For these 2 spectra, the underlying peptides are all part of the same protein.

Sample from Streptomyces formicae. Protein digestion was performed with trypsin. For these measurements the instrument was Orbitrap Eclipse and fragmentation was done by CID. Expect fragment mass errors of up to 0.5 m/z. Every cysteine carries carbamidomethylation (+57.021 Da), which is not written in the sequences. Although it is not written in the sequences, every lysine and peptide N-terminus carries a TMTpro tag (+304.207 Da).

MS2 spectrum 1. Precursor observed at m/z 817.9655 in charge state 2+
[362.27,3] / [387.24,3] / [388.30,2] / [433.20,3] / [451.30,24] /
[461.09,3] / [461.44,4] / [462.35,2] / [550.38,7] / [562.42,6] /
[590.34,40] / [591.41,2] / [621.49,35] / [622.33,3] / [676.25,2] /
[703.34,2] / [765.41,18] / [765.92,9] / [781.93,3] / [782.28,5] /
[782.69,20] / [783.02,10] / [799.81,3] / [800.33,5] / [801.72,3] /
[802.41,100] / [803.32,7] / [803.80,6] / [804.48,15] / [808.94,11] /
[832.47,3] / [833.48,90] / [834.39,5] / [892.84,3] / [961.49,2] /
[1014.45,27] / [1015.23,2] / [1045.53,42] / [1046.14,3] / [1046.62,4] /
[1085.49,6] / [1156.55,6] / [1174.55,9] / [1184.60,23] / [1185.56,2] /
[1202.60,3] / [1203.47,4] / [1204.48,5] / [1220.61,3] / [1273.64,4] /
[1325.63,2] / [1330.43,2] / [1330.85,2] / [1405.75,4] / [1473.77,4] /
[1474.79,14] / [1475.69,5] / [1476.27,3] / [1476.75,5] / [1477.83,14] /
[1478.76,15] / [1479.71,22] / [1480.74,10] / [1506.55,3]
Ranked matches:
  GVEPDPDAVK - 0.99
Ion assignments:
mz,ion
451.30,y1
550.38,y2
621.49,y3
833.48,y5
1045.53,y7
1174.55,y8
1273.64,y9
362.27,b1
590.34,b3
802.41,b5
1014.45,b7
1085.49,b8
1184.60,b9
562.42,a3
808.94,precursor-H2O^2+
591.41,b3 isotope
622.33,y3 isotope
803.32,b5 isotope
834.39,y5 isotope
1185.56,b9 isotope

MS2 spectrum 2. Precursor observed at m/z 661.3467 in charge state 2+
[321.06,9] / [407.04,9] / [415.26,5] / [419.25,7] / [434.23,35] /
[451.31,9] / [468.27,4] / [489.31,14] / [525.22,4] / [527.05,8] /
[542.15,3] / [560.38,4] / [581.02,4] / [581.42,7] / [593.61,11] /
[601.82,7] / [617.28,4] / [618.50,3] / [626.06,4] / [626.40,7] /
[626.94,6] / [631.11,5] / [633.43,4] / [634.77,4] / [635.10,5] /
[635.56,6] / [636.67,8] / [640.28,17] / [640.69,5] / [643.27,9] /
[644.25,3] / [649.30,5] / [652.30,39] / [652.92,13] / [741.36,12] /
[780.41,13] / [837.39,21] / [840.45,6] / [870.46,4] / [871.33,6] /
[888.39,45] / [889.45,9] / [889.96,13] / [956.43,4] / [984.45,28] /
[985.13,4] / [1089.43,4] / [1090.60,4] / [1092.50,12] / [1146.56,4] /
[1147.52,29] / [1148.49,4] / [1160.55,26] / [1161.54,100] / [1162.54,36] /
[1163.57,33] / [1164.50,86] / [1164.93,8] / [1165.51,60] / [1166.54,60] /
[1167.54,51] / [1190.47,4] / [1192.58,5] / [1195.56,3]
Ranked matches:
  EFAQGFYR - 0.99
Ion assignments:
mz,ion
542.15,y4
741.36,y6
888.39,y7
434.23,b1
581.42,b2
780.41,b4
837.39,b5
984.45,b6
1147.52,b7
321.06,y2-NH3
468.27,y3-NH3
525.22,y4-NH3
871.33,y7-NH3
956.43,a6
889.45,y7 isotope
1148.49,b7 isotope

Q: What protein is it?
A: Helicase-like (KY5_6034, A0A291QHH6).

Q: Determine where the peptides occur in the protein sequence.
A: GVEPDPDAVK (350-359), EFAQGFYR (790-797).

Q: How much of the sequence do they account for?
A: Covered: 18 of 1081 residues = 2%.